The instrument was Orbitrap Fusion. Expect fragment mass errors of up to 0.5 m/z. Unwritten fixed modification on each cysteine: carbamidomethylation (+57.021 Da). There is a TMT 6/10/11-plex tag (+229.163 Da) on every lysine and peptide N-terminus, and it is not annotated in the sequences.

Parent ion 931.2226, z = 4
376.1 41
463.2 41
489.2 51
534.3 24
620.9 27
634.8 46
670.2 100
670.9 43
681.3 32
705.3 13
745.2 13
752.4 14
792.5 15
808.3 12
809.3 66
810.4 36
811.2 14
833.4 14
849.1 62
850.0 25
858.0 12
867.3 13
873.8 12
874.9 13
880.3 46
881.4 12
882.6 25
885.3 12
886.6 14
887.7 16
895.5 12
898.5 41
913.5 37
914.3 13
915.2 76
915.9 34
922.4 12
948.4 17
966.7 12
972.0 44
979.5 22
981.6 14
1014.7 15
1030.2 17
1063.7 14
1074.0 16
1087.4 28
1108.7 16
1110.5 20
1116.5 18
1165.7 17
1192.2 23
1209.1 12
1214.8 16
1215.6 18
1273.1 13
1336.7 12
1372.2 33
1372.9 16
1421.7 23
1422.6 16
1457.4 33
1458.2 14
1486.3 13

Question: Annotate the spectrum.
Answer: 376.1 is y1 +K; 463.2 is y2 +S; 534.3 is y3 +A; 681.3 is y4 +M[+15.9949]; 752.4 is y5 +A; 809.3 is y6 +G; 880.3 is y7 +A; 979.5 is y8 +V; 833.4 is y15^2+; 1192.2 is y21^2+; 634.8 is b9^2+; 670.2 is b10^2+ +A; 792.5 is b12^2+ +PF; 849.1 is b13^2+ +I; 898.5 is b14^2+ +V; 972.0 is b15^2+ +F; 1108.7 is b18^2+ +DSA; 1165.7 is b19^2+ +N; 1273.1 is b21^2+ +VD; 1336.7 is b22^2+ +Q; 1372.2 is b23^2+ +A; 1421.7 is b24^2+ +V; 1457.4 is b25^2+ +A; 1116.5 is b19-H3PO4^2+; 810.4 is y6 13C; 881.4 is y7 13C

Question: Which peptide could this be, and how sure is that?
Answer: RVS[+79.9663]M[+15.9949]ELGGLAPFIVFDSANVDQAVAGAM[+15.9949]ASK
Conf.: 0.99

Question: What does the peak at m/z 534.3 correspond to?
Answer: The ion y3 gives the peak at m/z 534.3; it corresponds to the last 3 residues (ASK), charge 1+.

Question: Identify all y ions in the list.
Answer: y1, y2, y3, y4, y5, y6, y7, y8, y15 and y21.